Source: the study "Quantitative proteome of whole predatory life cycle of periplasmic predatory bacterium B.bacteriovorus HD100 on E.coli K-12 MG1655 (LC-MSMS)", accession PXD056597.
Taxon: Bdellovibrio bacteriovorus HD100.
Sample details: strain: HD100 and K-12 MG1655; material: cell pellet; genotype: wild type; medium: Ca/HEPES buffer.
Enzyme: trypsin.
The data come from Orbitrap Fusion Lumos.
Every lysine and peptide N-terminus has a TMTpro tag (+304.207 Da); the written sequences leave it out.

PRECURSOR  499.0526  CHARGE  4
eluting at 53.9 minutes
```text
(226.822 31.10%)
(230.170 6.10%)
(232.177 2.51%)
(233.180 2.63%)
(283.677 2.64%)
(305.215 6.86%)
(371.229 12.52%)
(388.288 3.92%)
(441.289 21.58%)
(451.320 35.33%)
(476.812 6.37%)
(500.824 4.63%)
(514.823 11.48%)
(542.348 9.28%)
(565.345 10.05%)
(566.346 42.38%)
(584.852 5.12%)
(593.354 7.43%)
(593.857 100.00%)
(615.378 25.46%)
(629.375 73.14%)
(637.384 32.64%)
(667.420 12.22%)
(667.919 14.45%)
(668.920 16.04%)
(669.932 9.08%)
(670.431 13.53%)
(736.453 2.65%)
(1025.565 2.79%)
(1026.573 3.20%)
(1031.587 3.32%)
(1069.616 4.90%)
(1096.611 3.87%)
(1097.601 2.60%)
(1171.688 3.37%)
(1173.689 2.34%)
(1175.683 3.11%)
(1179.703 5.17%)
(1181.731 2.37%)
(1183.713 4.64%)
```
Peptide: KGSFTGAVADK, probability 99%
Formula: C71[13C]21H152N16[15N]6O25; Precursor error: -0.6 ppm; Share of listed intensity explained: 61%; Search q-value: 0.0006; Protein: Regulator protein pilR (pilR, Q6MMW0); Location: 217-227; Species: Bdellovibrio bacteriovorus; Order not fixed by the main ion series: K1-S3
Peak assignments: 451.320 y1, 566.346 y2, 283.677 y2²⁺, 637.384 y3, 736.453 y4, 441.289 b3²⁺, 514.823 b4²⁺, 565.345 b5²⁺, 593.857 b6²⁺, 629.375 b7²⁺, 584.852 b6-H2O²⁺, 305.215 intact tag